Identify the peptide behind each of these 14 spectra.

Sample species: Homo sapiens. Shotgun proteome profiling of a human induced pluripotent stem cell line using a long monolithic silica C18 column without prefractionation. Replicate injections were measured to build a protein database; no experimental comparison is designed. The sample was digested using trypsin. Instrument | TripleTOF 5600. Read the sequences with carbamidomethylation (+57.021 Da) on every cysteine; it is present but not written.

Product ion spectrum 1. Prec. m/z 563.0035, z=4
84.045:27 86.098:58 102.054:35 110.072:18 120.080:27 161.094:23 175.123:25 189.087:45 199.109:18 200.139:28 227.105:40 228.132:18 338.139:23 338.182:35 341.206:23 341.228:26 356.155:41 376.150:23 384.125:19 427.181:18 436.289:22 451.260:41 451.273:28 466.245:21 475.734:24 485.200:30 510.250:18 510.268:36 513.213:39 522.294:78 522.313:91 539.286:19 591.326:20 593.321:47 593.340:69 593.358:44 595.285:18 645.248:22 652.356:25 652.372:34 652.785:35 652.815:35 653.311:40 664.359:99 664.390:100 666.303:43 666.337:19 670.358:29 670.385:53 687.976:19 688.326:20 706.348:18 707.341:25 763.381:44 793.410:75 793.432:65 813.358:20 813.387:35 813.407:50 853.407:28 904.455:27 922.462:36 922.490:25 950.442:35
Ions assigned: 86.098 [immonium L/I] | 189.087 [b2] | 653.311 [y12++ isotope] | 652.815 [y12++] | 950.442 [y8] | 813.387 [y7] | 102.054 [immonium E] | 84.045 [immonium E-H2O] | 120.080 [immonium F] | 475.734 [y8++] | 161.094 [a2] | 466.245 [y4] | 595.285 [y5] | 110.072 [immonium H]
Suggested sequence: TSPYDHMLPGAEHFAEYAGR (prob. 90%)

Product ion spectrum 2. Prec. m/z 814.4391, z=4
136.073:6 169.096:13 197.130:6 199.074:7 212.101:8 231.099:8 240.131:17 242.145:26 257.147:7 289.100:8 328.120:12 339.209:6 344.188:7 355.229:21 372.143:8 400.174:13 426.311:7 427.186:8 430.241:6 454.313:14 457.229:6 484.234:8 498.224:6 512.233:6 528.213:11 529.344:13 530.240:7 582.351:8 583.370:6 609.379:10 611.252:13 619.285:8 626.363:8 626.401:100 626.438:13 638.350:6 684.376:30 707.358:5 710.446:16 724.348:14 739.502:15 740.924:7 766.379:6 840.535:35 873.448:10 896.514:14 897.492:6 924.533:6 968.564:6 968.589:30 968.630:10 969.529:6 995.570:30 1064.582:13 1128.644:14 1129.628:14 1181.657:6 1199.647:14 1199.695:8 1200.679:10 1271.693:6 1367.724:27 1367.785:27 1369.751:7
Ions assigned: 626.401 [y6] | 840.535 [y8] | 684.376 [y14++] | 968.589 [y10] | 995.570 [b9] | 1367.724 [y14] | 242.145 [b3] | 355.229 [b4] | 896.514 [b8] | 1199.647 [y12] | 1064.582 [b10-H2O] | 529.344 [y5] | 169.096 [int(PA)] | 609.379 [y6-NH3] | 582.351 [b6] | 231.099 [int(TE)] | 740.924 [y15++] | 136.073 [immonium Y] | 1181.657 [y12-H2O]
Suggested sequence: AAVLVQQWVSYADTELIPAACGATLPALGLR (prob. 90%)

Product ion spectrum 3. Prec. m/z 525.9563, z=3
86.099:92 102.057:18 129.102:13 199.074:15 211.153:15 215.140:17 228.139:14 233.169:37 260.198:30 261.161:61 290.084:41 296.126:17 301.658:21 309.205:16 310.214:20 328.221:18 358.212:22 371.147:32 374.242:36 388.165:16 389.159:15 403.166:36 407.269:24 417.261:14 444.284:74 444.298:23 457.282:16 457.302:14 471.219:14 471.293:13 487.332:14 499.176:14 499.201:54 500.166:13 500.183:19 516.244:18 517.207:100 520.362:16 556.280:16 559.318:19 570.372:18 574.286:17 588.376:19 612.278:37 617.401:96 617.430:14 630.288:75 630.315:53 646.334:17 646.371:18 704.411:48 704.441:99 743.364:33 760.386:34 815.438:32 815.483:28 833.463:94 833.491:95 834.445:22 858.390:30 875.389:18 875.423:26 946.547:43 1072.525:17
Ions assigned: 517.207 [b4] | 704.441 [y6] | 617.401 [y5] | 833.463 [y7] | 86.099 [immonium L/I] | 630.288 [b5] | 261.161 [int(LF)] | 499.201 [b4-H2O] | 946.547 [y8] | 612.278 [b5-H2O] | 403.166 [int(CEI)] | 374.242 [int(LFL)] | 743.364 [b6] | 260.198 [y2] | 407.269 [y3] | 358.212 [int(PLF)] | 500.183 [b4-NH3] | 516.244 [int(CEII)] | 309.205 [y5++] | 388.165 [b3] | 228.139 [b2] | 129.102 [y1-H2O] | 471.293 [int(PLFL)]
Suggested sequence: QVCEIIESPLFLK (prob. 99%)

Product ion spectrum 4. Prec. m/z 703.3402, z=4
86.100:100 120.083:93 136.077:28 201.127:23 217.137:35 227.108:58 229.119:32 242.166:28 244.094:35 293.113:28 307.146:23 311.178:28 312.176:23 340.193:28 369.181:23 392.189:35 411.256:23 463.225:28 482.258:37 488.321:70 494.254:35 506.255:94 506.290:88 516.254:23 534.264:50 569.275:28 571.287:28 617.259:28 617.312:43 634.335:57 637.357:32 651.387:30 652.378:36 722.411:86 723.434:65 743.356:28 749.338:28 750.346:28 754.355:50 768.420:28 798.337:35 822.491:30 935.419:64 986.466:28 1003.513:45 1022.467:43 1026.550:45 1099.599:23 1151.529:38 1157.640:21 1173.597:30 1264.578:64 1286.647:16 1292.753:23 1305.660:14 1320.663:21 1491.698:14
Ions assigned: 120.083 [immonium F] | 935.419 [y8] | 1264.578 [y11] | 634.335 [y5] | 534.264 [b5] | 1003.513 [b9] | 1022.467 [y9] | 617.312 [y5-NH3] | 392.189 [y3-NH3] | 1173.597 [b11] | 136.077 [immonium Y] | 986.466 [b9-NH3] | 516.254 [b5-H2O] | 1320.663 [b12]
Suggested sequence: AGIYEILNELGFPELESGEDQPFSR (prob. 90%)

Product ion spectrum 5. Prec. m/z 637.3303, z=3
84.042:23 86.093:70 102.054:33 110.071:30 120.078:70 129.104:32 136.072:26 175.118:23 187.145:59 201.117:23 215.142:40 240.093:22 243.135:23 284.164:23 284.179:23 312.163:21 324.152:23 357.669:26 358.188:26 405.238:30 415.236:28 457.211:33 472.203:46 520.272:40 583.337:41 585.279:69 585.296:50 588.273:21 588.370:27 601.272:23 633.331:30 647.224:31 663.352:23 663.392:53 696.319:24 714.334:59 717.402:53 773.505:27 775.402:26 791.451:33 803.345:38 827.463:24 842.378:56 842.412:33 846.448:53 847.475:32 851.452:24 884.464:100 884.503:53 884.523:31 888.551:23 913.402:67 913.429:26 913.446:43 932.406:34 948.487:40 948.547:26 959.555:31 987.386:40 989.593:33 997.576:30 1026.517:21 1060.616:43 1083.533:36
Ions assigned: 884.464 [y7] | 86.093 [immonium L/I] | 585.279 [b5] | 714.334 [b6] | 842.378 [b7] | 472.203 [b4] | 583.337 [y4] | 1083.533 [b10] | 457.211 [b8++] | 129.104 [y1-H2O] | 110.071 [immonium H] | 997.576 [y8] | 357.669 [b6++] | 913.429 [b8] | 696.319 [b6-H2O] | 827.463 [y6] | 284.179 [y2] | 663.352 [y11++] | 1026.517 [b9]
Suggested sequence: HGYNIEQALGMLLWHK (prob. 99%)

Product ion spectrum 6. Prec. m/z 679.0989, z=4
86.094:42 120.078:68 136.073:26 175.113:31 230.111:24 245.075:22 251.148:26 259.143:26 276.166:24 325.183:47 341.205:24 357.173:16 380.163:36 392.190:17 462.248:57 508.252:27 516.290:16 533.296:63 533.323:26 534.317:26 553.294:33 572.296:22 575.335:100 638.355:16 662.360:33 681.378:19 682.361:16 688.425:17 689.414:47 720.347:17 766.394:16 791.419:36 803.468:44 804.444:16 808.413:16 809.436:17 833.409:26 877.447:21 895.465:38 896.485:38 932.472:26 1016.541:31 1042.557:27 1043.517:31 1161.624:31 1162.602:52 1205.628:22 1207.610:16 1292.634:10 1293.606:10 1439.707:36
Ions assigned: 575.335 [b5] | 533.296 [y5] | 462.248 [b4] | 86.094 [immonium L/I] | 895.465 [y8] | 791.419 [y7-NH3] | 1439.707 [y12] | 662.360 [y6-H2O] | 932.472 [b8] | 136.073 [immonium Y] | 251.148 [b2] | 259.143 [y2-NH3] | 276.166 [y2] | 245.075 [int(DE)] | 572.296 [b10-H2O++] | 877.447 [y8-H2O] | 688.425 [b6] | 720.347 [y12++] | 1292.634 [y11]
Suggested sequence: HLPNLLDETQIFSYFSQFGTVTR (prob. 90%)

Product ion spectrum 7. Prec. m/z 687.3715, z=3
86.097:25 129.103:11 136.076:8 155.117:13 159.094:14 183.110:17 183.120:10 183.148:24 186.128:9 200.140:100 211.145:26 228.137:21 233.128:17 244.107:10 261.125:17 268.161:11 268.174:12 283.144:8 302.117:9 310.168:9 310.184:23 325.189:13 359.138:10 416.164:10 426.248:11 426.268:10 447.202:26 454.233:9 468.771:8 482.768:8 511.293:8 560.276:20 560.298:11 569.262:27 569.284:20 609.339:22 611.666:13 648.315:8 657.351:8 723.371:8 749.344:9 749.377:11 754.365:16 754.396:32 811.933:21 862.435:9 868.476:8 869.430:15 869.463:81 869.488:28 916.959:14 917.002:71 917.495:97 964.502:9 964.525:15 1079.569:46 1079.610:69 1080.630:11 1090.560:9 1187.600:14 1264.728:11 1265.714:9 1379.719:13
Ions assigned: 200.140 [a2] | 869.463 [y6] | 917.002 [y15++] | 1079.610 [y8] | 86.097 [immonium L/I] | 310.184 [y2] | 609.339 [y4] | 811.933 [y13++] | 228.137 [b2] | 964.525 [y16-H2O++] | 159.094 [immonium W] | 611.666 [y15+++] | 325.189 [b3] | 1264.728 [y10] | 129.103 [y1-H2O] | 560.298 [int(IPYW)] | 416.164 [int(GWDG)] | 359.138 [int(GWD)] | 964.502 [b9-NH3] | 657.351 [int(PIPYW)] | 868.476 [y14++] | 136.076 [immonium Y]
Suggested sequence: NLPLGWDGKPIPYWLYK (prob. 99%)

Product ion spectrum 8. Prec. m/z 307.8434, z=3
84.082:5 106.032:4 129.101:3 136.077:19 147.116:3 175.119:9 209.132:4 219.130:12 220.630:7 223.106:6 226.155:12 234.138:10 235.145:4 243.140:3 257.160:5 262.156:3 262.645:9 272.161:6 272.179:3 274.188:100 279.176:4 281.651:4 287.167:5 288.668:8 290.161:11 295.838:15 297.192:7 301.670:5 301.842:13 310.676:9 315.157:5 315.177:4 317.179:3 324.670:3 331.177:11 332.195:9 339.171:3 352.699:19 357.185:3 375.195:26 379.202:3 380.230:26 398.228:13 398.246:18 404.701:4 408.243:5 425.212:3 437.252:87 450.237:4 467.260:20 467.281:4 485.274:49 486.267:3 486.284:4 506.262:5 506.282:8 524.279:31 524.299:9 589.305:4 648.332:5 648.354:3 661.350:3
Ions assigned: 274.188 [y2] | 437.252 [y3] | 485.274 [b5] | 524.279 [y4] | 380.230 [b4-H2O] | 467.260 [b5-H2O] | 136.077 [immonium Y] | 398.246 [b4] | 301.842 [precursor-H2O+++] | 219.130 [y3++] | 226.155 [b2] | 234.138 [b5-H2O++] | 175.119 [y1] | 262.645 [y4++] | 506.282 [y4-H2O] | 297.192 [b3] | 257.160 [y2-NH3] | 648.332 [b6] | 84.082 [immonium K-NH3] | 209.132 [b2-NH3] | 279.176 [b3-H2O] | 324.670 [b6++] | 243.140 [b5++]
Suggested sequence: KPATSYVR (prob. 99%)

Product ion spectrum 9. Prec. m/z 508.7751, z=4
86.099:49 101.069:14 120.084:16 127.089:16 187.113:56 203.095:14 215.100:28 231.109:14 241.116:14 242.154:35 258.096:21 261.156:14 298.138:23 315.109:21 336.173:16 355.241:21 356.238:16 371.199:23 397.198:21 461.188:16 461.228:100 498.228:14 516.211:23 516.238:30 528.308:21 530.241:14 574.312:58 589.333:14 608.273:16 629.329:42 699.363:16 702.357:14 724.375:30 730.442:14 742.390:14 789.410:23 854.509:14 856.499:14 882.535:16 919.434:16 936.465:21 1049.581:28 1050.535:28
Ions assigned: 574.312 [y5] | 86.099 [immonium L/I] | 516.238 [b5] | 724.375 [b7-H2O] | 215.100 [b2] | 298.138 [b3-H2O] | 315.109 [int(GPC)] | 936.465 [y8] | 919.434 [y8-NH3] | 120.084 [immonium F] | 742.390 [b7] | 101.069 [immonium Q] | 231.109 [y4++] | 498.228 [b5-H2O] | 702.357 [y6]
Suggested sequence: DVTEALILQLFSQIGPCK (prob. 90%)

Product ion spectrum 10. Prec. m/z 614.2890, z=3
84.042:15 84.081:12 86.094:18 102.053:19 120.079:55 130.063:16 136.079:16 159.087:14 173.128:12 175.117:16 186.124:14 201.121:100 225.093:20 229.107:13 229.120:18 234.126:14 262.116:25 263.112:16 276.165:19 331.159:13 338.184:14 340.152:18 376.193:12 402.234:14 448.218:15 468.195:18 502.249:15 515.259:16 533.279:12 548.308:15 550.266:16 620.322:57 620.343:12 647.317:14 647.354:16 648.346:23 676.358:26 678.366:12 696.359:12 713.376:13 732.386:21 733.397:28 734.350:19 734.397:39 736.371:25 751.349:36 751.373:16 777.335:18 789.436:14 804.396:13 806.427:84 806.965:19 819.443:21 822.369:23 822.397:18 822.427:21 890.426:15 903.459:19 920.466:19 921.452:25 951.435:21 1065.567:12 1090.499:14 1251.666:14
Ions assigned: 201.121 [b2] | 620.322 [y5] | 120.079 [immonium F] | 751.349 [y6] | 951.435 [y8] | 102.053 [immonium E] | 86.094 [immonium L/I] | 822.397 [y7] | 777.335 [b7] | 175.117 [y1] | 890.426 [b8] | 1090.499 [b10] | 804.396 [y7-H2O] | 173.128 [a2] | 533.279 [y4]
Suggested sequence: LSENAFDLEAMSMLNR (prob. 99%)

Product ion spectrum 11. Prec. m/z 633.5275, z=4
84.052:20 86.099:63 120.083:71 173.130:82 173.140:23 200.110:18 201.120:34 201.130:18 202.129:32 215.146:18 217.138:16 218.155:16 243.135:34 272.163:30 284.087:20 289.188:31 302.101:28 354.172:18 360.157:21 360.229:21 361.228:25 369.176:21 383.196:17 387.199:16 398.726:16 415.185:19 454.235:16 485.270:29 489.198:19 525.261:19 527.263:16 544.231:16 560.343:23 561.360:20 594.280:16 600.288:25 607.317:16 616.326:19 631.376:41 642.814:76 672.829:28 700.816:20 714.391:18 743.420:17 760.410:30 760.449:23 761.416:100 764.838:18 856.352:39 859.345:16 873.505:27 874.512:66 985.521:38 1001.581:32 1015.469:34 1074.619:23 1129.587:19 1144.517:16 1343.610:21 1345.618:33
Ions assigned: 642.814 [y10++] | 120.083 [immonium F] | 856.352 [b7] | 243.135 [y4-NH3++] | 360.157 [b3] | 764.838 [y12++] | 594.280 [y9++]
Suggested sequence: DPFSFDFFEDPFEDFFGNRR (prob. 90%)

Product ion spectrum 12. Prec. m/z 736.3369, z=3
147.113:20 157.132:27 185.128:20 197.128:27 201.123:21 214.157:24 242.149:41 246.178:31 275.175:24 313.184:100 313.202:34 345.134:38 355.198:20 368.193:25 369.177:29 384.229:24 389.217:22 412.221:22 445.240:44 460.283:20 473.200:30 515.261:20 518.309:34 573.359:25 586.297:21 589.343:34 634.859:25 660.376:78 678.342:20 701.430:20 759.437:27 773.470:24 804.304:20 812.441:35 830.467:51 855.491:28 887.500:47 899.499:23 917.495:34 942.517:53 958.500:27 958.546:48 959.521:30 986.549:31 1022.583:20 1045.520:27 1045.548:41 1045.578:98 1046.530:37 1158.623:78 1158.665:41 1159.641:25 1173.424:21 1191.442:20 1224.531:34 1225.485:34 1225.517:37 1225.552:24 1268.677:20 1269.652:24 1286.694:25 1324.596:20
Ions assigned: 660.376 [y8] | 917.495 [y11] | 759.437 [y9] | 275.175 [y3] | 899.499 [y11-H2O] | 1173.424 [b12-H2O] | 147.113 [y1] | 1191.442 [b12] | 804.304 [b9]
Suggested sequence: GDSEEASGAEEEVGTVAAAATAGK (prob. 90%)

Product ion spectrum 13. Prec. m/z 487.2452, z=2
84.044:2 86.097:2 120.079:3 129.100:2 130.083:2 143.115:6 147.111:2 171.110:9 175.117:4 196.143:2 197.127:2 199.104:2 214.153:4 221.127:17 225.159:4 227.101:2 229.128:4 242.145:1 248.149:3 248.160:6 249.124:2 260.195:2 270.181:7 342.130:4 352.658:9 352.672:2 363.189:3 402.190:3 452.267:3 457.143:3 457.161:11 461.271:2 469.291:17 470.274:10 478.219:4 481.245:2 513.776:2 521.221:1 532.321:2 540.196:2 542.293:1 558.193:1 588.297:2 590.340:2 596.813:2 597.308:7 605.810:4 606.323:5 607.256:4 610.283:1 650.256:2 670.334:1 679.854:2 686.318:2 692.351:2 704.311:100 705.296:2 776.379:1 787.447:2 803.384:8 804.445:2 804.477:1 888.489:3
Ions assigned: 704.311 [y6] | 171.110 [b2] | 352.658 [y6++] | 803.384 [y7] | 270.181 [b3] | 248.160 [y2] | 143.115 [a2] | 478.219 [y4] | 607.256 [y5] | 342.130 [int(PED)] | 363.189 [y3] | 402.190 [y7++] | 197.127 [int(VP)] | 147.111 [y1] | 227.101 [int(PE)] | 86.097 [immonium L/I] | 84.044 [immonium E-H2O]
Suggested sequence: GLVPEDDTK (prob. 99%)

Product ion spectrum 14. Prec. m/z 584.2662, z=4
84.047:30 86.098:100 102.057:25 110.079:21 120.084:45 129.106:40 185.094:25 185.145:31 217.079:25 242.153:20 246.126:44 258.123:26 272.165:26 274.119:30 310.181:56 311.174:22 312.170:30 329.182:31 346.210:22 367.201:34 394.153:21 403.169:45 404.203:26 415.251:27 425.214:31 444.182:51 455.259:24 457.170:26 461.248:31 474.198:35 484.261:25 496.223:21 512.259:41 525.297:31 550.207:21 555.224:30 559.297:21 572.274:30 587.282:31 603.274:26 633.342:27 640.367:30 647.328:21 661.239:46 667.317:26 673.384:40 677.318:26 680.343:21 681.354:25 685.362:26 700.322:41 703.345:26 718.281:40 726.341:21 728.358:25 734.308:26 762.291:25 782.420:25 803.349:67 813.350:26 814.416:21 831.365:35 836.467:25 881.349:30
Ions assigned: 86.098 [immonium L/I] | 310.181 [y2] | 444.182 [b4] | 661.239 [b6] | 120.084 [immonium F] | 700.322 [y5] | 572.274 [y4] | 762.291 [b7]
Suggested sequence: GRDDCGTFEDTGPLLQFDYK (prob. 90%)